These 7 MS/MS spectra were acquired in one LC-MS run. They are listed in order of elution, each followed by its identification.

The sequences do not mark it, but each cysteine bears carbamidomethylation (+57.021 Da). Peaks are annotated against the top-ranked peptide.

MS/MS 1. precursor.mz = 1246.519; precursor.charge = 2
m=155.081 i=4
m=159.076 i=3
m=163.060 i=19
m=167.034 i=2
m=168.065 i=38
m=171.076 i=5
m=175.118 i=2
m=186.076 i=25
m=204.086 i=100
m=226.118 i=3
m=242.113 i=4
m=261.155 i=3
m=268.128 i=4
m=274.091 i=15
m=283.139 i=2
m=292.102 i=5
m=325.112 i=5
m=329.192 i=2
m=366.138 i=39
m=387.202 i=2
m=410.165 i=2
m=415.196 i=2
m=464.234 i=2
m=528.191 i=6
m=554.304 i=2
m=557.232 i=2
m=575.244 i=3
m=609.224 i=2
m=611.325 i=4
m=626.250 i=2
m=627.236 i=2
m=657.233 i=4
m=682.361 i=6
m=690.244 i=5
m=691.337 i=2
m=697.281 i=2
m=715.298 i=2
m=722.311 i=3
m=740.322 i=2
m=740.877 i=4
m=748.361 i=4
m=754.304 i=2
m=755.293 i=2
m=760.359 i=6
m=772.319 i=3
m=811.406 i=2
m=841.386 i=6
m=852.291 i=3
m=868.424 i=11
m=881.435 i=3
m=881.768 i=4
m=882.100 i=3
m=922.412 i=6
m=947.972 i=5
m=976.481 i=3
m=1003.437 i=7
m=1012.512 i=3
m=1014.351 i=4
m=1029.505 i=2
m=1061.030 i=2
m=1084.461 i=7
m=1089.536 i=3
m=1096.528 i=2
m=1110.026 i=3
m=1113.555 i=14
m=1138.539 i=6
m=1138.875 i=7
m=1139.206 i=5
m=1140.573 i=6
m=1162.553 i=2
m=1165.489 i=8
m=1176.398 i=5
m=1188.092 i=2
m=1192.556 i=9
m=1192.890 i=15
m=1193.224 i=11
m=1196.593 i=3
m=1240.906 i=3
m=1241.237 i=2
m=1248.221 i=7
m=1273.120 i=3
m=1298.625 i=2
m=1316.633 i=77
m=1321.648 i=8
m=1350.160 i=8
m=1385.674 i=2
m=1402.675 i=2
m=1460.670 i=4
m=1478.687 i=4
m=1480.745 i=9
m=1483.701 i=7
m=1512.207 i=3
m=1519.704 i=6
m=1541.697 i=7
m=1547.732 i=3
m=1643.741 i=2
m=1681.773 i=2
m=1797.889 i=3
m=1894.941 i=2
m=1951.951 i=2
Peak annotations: 261.155 is y2+ +NK, 159.076 is b2+ +SA, 740.322 is b7+, 575.244 is b6-H2O+, 722.311 is b7-H2O+, 168.065 is HexNAc-2H2O oxonium, 186.076 is HexNAc-H2O oxonium, 204.086 is HexNAc oxonium, 366.138 is HexHexNAc oxonium, 528.191 is Hex2HexNAc oxonium, 760.359 is Y2++, 841.386 is Y3++, 922.412 is Y4++, 1003.437 is Y5++, 1113.555 is Y0+, 1316.633 is Y1+, 1519.704 is Y2+, 1681.773 is Y3+
Peptide matches:
1. SAEGTFFINK carrying about 1378 Da of N-glycan of unsettled composition [90%]

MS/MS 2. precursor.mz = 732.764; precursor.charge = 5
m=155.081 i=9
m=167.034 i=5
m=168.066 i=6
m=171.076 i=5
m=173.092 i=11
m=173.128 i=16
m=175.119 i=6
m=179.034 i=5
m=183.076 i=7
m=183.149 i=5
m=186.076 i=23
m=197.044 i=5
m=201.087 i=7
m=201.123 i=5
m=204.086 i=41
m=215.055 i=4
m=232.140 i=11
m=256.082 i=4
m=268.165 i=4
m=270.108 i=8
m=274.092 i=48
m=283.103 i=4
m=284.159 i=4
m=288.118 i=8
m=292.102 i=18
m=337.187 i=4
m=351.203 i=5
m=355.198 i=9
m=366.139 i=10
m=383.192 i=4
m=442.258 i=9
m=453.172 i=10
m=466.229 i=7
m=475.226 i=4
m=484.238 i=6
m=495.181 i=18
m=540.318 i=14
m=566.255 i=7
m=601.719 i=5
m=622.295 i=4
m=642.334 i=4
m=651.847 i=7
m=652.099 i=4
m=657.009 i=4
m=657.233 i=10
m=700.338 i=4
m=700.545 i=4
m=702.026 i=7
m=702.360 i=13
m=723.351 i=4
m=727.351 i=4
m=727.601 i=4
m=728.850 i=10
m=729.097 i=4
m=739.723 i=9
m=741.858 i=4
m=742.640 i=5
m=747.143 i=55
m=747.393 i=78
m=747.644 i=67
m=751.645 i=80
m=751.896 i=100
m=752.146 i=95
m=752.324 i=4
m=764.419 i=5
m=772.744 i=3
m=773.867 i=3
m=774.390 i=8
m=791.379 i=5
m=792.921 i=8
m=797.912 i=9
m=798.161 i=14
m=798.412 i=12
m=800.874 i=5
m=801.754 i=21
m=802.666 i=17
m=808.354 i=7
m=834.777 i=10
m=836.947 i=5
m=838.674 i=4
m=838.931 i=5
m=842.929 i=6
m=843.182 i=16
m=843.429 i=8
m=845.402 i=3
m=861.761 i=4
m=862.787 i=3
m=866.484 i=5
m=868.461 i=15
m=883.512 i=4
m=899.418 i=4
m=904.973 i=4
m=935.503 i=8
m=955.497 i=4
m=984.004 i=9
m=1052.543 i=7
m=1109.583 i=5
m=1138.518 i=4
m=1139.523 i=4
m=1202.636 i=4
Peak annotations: 175.119 is y1+ +R, 883.512 is y8+, 442.258 is y8++, 540.318 is y10++ +PV, 764.419 is y14++, 792.921 is y15++ +G, 904.973 is y17++ +HS, 955.497 is y18++ +T, 984.004 is y19++ +G, 1052.543 is y20++ +H, 702.026 is y20+++, 739.723 is y21+++ +L, 772.744 is y22+++ +V, 801.754 is y23+++ +S, 834.777 is y24+++ +V, 868.461 is y25+++ +T, 201.087 is b2+ +EA, 288.118 is b3+ +S, 866.484 is y8-NH3+, 183.076 is b2-H2O+, 270.108 is b3-H2O+, 383.192 is b4-H2O+, 484.238 is b5-H2O+, 173.092 is a2+, 168.066 is HexNAc-2H2O oxonium, 186.076 is HexNAc-H2O oxonium, 204.086 is HexNAc oxonium, 274.092 is NeuAc-H2O oxonium, 292.102 is NeuAc oxonium, 366.139 is HexHexNAc oxonium, 657.233 is HexHexNAcNeuAc oxonium, 751.645 is Y0++++, 351.203 is internal PVPG, 702.360 is y20+++ isotope, 751.896 is Y0++++ isotope, 752.146 is Y0++++ 2nd isotope
Peptide matches:
1. EASITVSVLHGTHSGPSYTPVPGSTRPIR with O-linked sugar of composition HexNAc1Hex1NeuAc1 (+656.228 Da); the site is not settled [90%]

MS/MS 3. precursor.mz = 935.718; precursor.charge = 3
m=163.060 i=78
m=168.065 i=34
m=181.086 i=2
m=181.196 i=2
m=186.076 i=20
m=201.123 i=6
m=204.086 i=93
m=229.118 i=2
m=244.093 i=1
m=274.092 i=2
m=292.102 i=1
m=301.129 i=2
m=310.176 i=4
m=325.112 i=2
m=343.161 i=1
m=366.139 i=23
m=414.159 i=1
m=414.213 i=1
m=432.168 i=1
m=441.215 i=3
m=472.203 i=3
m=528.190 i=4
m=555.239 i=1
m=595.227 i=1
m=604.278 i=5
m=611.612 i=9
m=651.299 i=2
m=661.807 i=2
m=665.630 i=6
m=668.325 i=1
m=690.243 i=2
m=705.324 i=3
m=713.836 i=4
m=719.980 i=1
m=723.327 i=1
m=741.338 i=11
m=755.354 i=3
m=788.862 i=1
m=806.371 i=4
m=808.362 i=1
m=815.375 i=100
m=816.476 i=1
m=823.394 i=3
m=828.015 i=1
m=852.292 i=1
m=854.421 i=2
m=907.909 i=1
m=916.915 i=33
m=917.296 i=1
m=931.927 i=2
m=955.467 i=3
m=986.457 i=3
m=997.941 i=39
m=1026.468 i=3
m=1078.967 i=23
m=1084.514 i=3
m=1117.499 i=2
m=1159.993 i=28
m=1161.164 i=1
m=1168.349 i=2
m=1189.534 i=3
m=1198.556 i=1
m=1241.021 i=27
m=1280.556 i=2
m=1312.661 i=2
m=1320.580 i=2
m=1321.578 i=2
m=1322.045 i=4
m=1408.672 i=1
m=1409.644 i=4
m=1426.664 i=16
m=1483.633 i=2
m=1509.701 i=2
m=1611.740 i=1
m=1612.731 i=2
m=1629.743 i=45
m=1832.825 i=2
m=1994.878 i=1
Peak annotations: 310.176 is y2+ +YK, 441.215 is y3+ +M, 604.278 is y4+ +Y, 741.338 is y5+ +H, 854.421 is y6+ +I, 955.467 is y7+ +T, 1084.514 is y8+ +E, 1198.556 is y9+ +N, 229.118 is b2+ +DL, 343.161 is b3+ +N, 472.203 is b4+ +E, 823.394 is b7+ +TIH, 986.457 is b8+ +Y, 1117.499 is b9+ +M, 1280.556 is b10+ +Y, 555.239 is b5-H2O+, 668.325 is b6-H2O+, 806.371 is b7-NH3+, 201.123 is a2+, 168.065 is HexNAc-2H2O oxonium, 186.076 is HexNAc-H2O oxonium, 204.086 is HexNAc oxonium, 366.139 is HexHexNAc oxonium, 528.190 is Hex2HexNAc oxonium, 611.612 is Y2+++, 665.630 is Y3+++, 713.836 is Y0++, 815.375 is Y1++, 916.915 is Y2++, 997.941 is Y3++, 1078.967 is Y4++, 1159.993 is Y5++, 1426.664 is Y0+, 1629.743 is Y1+, 1832.825 is Y2+, 1994.878 is Y3+, 244.093 is internal NE, 301.129 is internal HY, 414.213 is internal IHY, 432.168 is internal HYM
Peptide matches:
1. DLNETIHYMYK carrying about 1378 Da of N-glycan of unsettled composition [90%]

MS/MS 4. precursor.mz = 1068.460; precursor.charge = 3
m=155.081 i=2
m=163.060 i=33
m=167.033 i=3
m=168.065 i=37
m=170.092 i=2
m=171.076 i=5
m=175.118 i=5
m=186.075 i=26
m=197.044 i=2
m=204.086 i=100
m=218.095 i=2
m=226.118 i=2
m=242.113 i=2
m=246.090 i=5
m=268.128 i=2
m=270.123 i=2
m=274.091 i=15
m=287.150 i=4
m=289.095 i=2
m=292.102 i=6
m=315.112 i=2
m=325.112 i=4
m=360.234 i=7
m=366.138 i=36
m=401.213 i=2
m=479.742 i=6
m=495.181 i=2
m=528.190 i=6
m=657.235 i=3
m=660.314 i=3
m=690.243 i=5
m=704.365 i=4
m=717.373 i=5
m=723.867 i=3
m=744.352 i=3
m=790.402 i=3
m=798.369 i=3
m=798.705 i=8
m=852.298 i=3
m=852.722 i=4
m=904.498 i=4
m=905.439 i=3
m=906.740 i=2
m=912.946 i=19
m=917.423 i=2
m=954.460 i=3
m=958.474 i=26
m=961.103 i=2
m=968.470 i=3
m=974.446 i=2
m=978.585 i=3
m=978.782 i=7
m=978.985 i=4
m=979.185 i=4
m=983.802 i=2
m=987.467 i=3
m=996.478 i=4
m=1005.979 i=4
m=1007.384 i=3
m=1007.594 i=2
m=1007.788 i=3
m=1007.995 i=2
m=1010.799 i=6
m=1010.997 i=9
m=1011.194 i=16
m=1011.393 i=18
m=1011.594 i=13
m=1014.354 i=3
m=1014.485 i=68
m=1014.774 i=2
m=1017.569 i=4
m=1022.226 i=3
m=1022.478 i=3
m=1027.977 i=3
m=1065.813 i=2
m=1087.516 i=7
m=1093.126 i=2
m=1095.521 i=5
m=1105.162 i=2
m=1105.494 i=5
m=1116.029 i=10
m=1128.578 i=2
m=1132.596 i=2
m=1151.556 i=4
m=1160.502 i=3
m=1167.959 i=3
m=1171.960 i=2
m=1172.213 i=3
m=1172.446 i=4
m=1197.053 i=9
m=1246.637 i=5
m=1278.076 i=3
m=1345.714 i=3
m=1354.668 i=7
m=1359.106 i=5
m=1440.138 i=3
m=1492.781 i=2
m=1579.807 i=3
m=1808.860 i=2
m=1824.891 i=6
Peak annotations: 360.234 is y3+ +GRK, 704.365 is y6+ +TQD, 904.498 is y8+ +TV, 1017.569 is y9+ +L, 1132.596 is y10+ +D, 1246.637 is y11+ +N, 1345.714 is y12+ +V, 1492.781 is y13+ +F, 1579.807 is y14+ +S, 790.402 is y14++, 246.090 is b2+ +NM, 1022.478 is b9+, 315.112 is b3-H2O+, 218.095 is a2+, 168.065 is HexNAc-2H2O oxonium, 186.075 is HexNAc-H2O oxonium, 204.086 is HexNAc oxonium, 366.138 is HexHexNAc oxonium, 528.190 is Hex2HexNAc oxonium, 744.352 is Y2+++, 798.369 is Y3+++, 912.946 is Y0++, 1014.485 is Y1++, 1116.029 is Y2++, 1197.053 is Y3++, 1278.076 is Y4++, 1359.106 is Y5++, 1824.891 is Y0+, 798.705 is Y3+++ isotope
Peptide matches:
1. NMSFVNDLTVTQDGRK with an N-glycan of about 1378 Da, composition not settled [90%]

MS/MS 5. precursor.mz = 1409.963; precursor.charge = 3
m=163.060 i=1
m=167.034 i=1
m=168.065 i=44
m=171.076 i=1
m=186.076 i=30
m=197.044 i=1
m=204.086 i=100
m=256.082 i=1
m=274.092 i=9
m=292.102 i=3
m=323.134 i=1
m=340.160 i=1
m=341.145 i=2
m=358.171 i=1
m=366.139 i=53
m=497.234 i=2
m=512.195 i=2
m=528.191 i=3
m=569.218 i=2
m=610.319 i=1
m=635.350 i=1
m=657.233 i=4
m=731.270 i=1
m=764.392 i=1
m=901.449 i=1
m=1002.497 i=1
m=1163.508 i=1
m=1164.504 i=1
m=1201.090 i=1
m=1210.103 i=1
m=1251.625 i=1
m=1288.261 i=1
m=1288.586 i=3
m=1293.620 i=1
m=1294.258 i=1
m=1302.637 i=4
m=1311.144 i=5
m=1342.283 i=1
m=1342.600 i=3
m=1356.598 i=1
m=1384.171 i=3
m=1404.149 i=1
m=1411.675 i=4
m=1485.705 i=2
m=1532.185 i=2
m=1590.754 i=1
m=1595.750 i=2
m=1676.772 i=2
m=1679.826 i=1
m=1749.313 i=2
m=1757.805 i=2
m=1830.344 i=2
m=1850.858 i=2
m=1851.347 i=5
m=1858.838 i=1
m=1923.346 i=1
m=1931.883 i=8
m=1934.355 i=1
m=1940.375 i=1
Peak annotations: 635.350 is y5+, 764.392 is y6+ +E, 901.449 is y7+ +H, 1002.497 is y8+ +T, 358.171 is b3+ +QTQ, 340.160 is b3-H2O+, 341.145 is b3-NH3+, 497.234 is b5-NH3+, 610.319 is b6-NH3+, 168.065 is HexNAc-2H2O oxonium, 186.076 is HexNAc-H2O oxonium, 204.086 is HexNAc oxonium, 366.139 is HexHexNAc oxonium, 512.195 is HexHexNAcFuc oxonium, 528.191 is Hex2HexNAc oxonium, 1311.144 is Y1++, 1384.171 is Y1+Fuc++, 1485.705 is Y2+Fuc++
Peptide matches:
1. QTQVGIVQYGENVTHEFNLNK, glycosylated (about 1810 Da of glycan, composition uncertain) [90%]

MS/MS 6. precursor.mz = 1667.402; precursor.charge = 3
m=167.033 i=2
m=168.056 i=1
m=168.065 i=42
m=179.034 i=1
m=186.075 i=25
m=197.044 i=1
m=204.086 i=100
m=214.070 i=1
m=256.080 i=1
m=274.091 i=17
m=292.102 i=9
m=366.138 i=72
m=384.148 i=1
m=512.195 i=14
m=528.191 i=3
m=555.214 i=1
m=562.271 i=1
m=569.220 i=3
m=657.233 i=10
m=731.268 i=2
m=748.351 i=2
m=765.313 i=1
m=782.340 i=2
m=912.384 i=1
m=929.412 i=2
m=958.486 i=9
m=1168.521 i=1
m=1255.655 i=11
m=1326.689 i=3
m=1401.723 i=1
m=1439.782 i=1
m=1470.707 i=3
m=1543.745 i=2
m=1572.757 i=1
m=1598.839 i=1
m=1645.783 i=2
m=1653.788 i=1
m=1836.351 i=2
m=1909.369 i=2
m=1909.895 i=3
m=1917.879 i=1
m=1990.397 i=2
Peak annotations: 562.271 is y5+, 748.351 is y6+ +W, 958.486 is y8+ +PI, 1255.655 is y11+ +PSI, 1326.689 is y12+ +A, 1439.782 is y13+ +L, 555.214 is b5+, 782.340 is b7+ +QV, 929.412 is b8+ +F, 765.313 is b7-NH3+, 912.384 is b8-NH3+, 168.065 is HexNAc-2H2O oxonium, 186.075 is HexNAc-H2O oxonium, 204.086 is HexNAc oxonium, 274.091 is NeuAc-H2O oxonium, 292.102 is NeuAc oxonium, 366.138 is HexHexNAc oxonium, 512.195 is HexHexNAcFuc oxonium, 528.191 is Hex2HexNAc oxonium, 657.233 is HexHexNAcNeuAc oxonium, 1470.707 is Y1++, 1543.745 is Y1+Fuc++
Peptide matches:
1. NPNNDQVFPN(HexNAc5Hex5Fuc1NeuAc1)GTLAPSIPIWGGSWR [90%]
Intensity explained: 91%; Order not fixed by the main ion series: N1-D5, Q6-V7, P9-T12, P15-I17, P18-I19, G21-R25

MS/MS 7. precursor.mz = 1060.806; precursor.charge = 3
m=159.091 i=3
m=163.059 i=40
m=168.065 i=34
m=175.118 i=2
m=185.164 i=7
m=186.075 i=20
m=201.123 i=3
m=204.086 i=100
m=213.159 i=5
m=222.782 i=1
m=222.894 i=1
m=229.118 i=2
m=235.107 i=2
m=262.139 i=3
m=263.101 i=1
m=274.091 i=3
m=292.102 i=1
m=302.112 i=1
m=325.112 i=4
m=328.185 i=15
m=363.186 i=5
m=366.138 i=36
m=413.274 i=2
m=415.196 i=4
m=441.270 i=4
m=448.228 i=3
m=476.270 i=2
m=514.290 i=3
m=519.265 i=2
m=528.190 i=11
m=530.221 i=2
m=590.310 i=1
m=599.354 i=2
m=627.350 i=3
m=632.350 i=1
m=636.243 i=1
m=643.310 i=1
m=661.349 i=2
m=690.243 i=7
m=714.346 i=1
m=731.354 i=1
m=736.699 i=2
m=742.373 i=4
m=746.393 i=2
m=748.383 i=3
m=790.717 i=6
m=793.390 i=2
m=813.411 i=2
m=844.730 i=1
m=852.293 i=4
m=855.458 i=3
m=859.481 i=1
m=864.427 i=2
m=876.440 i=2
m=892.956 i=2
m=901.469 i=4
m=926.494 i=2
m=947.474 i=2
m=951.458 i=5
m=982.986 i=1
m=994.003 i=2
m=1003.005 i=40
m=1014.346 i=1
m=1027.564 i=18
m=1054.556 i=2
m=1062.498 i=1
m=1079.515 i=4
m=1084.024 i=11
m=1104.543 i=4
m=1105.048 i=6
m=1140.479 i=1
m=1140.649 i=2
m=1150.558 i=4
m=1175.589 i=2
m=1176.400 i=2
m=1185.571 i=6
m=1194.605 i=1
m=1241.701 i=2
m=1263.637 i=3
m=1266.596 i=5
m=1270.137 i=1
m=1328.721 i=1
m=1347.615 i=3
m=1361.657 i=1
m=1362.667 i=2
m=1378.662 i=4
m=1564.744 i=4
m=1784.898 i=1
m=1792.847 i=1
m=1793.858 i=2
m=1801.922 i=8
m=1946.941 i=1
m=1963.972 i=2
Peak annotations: 262.139 is y2+ +DK, 363.186 is y3+ +T, 476.270 is y4+ +L, 590.310 is y5+ +N, 661.349 is y6+ +A, 748.383 is y7+ +S, 876.440 is y8+ +Q, 947.474 is y9+ +A, 1175.589 is y11+ +DL, 1361.657 is y12+ +W, 213.159 is b2+ +VI, 328.185 is b3+ +D, 441.270 is b4+ +L, 627.350 is b5+ +W, 742.373 is b6+ +D, 855.458 is b7+ +L, 926.494 is b8+ +A, 1054.556 is b9+ +Q, 731.354 is y7-NH3+, 1194.605 is b11-H2O+, 185.164 is a2+, 413.274 is a4+, 599.354 is a5+, 168.065 is HexNAc-2H2O oxonium, 186.075 is HexNAc-H2O oxonium, 204.086 is HexNAc oxonium, 366.138 is HexHexNAc oxonium, 528.190 is Hex2HexNAc oxonium, 736.699 is Y2+++, 790.717 is Y3+++, 844.730 is Y4+++, 901.469 is Y0++, 1003.005 is Y1++, 1104.543 is Y2++, 1185.571 is Y3++, 1266.596 is Y4++, 1347.615 is Y5++, 1801.922 is Y0+, 201.123 is internal ID-CO, 229.118 is internal ID, 302.112 is internal WD, 415.196 is internal DLW, 530.221 is internal DLWD, 159.091 is immonium W, 1105.048 is Y2++ isotope, 1362.667 is y12+ isotope
Peptide matches:
1. VIDLWDLAQSANLTDK plus an N-glycan near 1378 Da; its composition is open [90%]

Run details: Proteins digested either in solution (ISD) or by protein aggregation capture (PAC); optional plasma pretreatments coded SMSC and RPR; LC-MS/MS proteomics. Digestion enzyme: trypsin. Note that fragmentation was by HCD.